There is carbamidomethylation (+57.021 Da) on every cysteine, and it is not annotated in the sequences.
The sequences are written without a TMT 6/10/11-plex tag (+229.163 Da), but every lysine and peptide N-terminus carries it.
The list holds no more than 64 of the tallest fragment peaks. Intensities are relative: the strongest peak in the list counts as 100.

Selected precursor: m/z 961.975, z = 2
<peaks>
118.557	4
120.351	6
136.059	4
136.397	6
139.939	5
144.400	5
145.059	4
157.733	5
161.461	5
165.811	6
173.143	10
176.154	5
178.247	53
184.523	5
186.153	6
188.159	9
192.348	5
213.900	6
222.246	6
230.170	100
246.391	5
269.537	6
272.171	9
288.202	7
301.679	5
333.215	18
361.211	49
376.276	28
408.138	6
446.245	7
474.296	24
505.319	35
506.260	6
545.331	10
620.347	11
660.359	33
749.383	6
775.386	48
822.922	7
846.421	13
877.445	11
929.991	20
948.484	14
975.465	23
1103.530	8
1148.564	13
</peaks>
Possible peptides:
#1 MLADDAEAGAEDEK, 0.99
Modified residues: only the fixed ones | Formula: C74[13C]8H133N17[15N]2O31S | Calculated monoisotopic mass: 1921.9345 Da | Share of listed intensity explained: 66% | Bond coverage: 13 of 13 | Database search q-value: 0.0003 | Species: Homo sapiens | Residues the ladder does not order: none
What each peak is:
intact tag 230.170
a1 333.215
b1 361.211
y1 376.276
b2 474.296
y2 505.319
b3 545.331
y3 620.347
b4 660.359
y4 749.383
b5 775.386
b6 846.421
y6 877.445
y7 948.484
b7 975.465
b9 1103.530
y9 1148.564

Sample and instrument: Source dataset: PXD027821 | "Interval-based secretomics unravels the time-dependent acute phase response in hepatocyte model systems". In terms of species, the sample is from Homo sapiens. Experimental condition: material: secretome (cell culture supernatant). Enzymatic digestion was performed using trypsin. Spectrometer: Q Exactive.